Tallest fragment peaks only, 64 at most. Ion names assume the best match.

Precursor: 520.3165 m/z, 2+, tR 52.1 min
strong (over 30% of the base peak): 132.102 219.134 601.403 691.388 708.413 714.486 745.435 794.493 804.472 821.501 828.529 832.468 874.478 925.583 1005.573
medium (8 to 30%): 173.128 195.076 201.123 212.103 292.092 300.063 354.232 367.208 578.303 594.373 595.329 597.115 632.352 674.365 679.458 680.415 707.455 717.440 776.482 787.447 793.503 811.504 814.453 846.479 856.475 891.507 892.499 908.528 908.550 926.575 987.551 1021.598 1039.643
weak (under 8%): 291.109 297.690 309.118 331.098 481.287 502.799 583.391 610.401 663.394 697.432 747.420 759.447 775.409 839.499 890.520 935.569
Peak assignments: y1 +L 132.102; y2 +S 219.134; y5 +RII 601.403; y6 +L 714.486; y7 +N 828.529; y8 +P 925.583; b2 +NP 212.103; b5 +NLR 595.329; b6 +I 708.413; b7 +I 821.501; b8 +S 908.528; y2-H2O 201.123; y5-H2O 583.391; y7-NH3 811.504; y8-NH3 908.550; b2-NH3 195.076; b3-NH3 309.118; b5-NH3 578.303; b6-NH3 691.388; b7-NH3 804.472; b8-H2O 890.520; b8-NH3 891.507; a6 680.415; a7 793.503; internal PNLR 481.287; internal PNLRI 594.373; internal PNLRII 707.455
Peptide matches:
- NPNLRIISL (confidence 0.99)
Calculated monoisotopic mass: 1038.6186 Da
Precursor mass error: -0.1 ppm
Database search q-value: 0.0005
Taxon: Homo sapiens

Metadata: This one is from Homo sapiens. The workflow contained no protease digestion step. The mass spectrometer was Q Exactive.